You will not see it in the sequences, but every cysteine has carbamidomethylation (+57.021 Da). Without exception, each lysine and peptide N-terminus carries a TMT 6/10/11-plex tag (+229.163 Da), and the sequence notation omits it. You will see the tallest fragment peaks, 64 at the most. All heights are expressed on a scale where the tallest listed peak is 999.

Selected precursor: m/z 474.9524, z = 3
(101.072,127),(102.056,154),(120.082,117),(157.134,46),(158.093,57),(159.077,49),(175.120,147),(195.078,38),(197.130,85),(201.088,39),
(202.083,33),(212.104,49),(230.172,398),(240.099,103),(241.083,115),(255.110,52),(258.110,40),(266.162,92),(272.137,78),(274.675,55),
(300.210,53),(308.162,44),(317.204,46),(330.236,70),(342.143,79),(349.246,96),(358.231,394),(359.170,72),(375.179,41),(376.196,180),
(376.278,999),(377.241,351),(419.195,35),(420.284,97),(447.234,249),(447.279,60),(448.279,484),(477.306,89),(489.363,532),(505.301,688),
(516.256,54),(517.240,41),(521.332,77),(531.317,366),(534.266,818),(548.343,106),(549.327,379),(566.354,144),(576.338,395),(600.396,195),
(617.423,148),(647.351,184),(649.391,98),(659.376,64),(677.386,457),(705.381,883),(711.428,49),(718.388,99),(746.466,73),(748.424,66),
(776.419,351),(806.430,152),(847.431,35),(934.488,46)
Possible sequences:
#1 FATQEQIK: secure
Calculated monoisotopic mass: 1421.8284 Da
Intensity explained: 46%
Bonds covered: 7 of 7
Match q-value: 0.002
Source protein: UspA domain protein (Dhaf_0870, B8FX47)
Position in protein: 49-56
Protein's organism: Desulfitobacterium hafniense
Neutral mass: 1421.835 Da
Fragment ions:
(101.072,127) "immonium Q",(102.056,154) "immonium E",(120.082,117) "immonium F",(157.134,46) "n/a",(158.093,57) "n/a",(159.077,49) "n/a",(175.120,147) "n/a",(195.078,38) "n/a",(197.130,85) "n/a",(201.088,39) "n/a",
(202.083,33) "n/a",(212.104,49) "n/a",(230.172,398) "cleaved tag",(240.099,103) "n/a",(241.083,115) "n/a",(255.110,52) "n/a",(258.110,40) "n/a",(266.162,92) "n/a",(272.137,78) "n/a",(274.675,55) "n/a",
(300.210,53) "n/a",(308.162,44) "n/a",(317.204,46) "n/a",(330.236,70) "n/a",(342.143,79) "n/a",(349.246,96) "a1",(358.231,394) "n/a",(359.170,72) "n/a",(375.179,41) "n/a",(376.196,180) "n/a",
(376.278,999) "y1",(377.241,351) "b1",(419.195,35) "n/a",(420.284,97) "a2",(447.234,249) "n/a",(447.279,60) "n/a",(448.279,484) "b2",(477.306,89) "n/a",(489.363,532) "y2",(505.301,688) "n/a",
(516.256,54) "n/a",(517.240,41) "n/a",(521.332,77) "a3",(531.317,366) "b3-H2O",(534.266,818) "n/a",(548.343,106) "n/a",(549.327,379) "b3",(566.354,144) "n/a",(576.338,395) "n/a",(600.396,195) "y3-NH3",
(617.423,148) "y3",(647.351,184) "n/a",(649.391,98) "a4",(659.376,64) "b4-H2O",(677.386,457) "b4",(705.381,883) "n/a",(711.428,49) "n/a",(718.388,99) "n/a",(746.466,73) "y4",(748.424,66) "n/a",
(776.419,351) "n/a",(806.430,152) "b5",(847.431,35) "n/a",(934.488,46) "b6"
Further peaks fit a co-eluting peptide: QFAEALSASNR (3+), giving y1 175.120, y3 376.196, y4 447.234, b2 505.301, y5 534.266, b3 576.338, y6 647.351, b4 705.381, y7 718.388, b5 776.419, y8 847.431

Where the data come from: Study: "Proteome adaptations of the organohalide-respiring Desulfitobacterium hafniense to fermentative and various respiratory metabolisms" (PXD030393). The sample was prepared from Desulfitobacterium hafniense DCB-2. Proteins were subjected to digestion with trypsin. Spectra were acquired by HCD fragmentation; the instrument was Orbitrap Fusion Lumos.